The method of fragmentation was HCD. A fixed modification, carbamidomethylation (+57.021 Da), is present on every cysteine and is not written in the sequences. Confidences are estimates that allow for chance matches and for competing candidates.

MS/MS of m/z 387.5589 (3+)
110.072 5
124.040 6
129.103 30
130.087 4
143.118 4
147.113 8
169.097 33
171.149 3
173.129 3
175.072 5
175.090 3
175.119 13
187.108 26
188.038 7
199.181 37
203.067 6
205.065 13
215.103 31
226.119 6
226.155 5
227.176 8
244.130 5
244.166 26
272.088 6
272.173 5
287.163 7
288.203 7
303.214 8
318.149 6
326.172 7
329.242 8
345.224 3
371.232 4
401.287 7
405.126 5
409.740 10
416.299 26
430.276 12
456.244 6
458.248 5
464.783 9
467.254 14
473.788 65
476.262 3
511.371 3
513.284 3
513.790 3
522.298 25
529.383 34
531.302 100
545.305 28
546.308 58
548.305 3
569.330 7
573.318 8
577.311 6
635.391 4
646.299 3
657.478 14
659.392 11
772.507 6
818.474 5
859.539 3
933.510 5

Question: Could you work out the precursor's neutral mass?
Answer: 1159.655 Da, from (m/z − 1.00728) × 3.

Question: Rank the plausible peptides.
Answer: VN[Deamidated]SSDKIIRK
Probability correct: 0.99
Other candidates: none in contention

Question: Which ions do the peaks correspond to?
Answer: 129.103 y1-H2O | 130.087 y1-NH3 | 147.113 y1 | 175.072 SS internal | 187.108 a2 | 199.181 II-CO internal | 203.067 N[Deamidated]S internal | 215.103 b2 | 227.176 II internal | 244.130 DK internal | 303.214 y2 | 329.242 y5^2 | 405.126 N[Deamidated]SSD internal | 416.299 y3 | 430.276 y7^2 | 464.783 y8-H2O^2 | 473.788 y8^2 | 511.371 y4-H2O | 522.298 y9-H2O^2 | 529.383 y4 | 531.302 y9^2 | 657.478 y5 | 772.507 y6 | 859.539 y7

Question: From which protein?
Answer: CMP-N-acetylneuraminate-poly-alpha-2,8-sialyltransferase (ST8SIA4, Q92187), residues 49 to 58.

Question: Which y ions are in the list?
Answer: y1, y2, y3, y4, y5, y6, y7, y8 and y9.

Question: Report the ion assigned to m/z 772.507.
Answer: m/z 772.507 is due to y6, that is, the last 6 residues (DKIIRK), charge 1+.